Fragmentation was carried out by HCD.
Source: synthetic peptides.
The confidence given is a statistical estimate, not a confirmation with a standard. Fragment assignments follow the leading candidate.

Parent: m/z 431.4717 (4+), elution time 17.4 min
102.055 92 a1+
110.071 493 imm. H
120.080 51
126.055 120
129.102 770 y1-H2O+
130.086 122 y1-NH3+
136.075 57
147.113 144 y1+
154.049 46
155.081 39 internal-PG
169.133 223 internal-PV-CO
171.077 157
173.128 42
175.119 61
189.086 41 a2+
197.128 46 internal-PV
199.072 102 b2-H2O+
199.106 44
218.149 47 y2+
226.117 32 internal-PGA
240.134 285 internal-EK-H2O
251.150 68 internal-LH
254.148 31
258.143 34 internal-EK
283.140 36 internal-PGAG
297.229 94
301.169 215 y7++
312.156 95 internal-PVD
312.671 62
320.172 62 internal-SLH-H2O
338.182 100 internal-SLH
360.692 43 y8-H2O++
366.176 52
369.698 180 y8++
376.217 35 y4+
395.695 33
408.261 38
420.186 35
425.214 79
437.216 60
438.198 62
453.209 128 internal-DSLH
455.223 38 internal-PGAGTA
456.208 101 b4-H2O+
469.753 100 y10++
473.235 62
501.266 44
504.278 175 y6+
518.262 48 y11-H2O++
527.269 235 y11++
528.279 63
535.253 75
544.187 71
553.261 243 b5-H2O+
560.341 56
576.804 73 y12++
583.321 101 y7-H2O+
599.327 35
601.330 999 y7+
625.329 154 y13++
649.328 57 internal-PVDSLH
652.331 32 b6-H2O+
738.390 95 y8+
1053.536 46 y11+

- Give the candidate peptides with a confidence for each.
  ESEKPVDSLHPGAGTAK (very strong)

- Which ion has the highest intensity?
  The peak at m/z 601.330 is assigned to y7+, which represents the last 7 residues (PGAGTAK), charge 1+.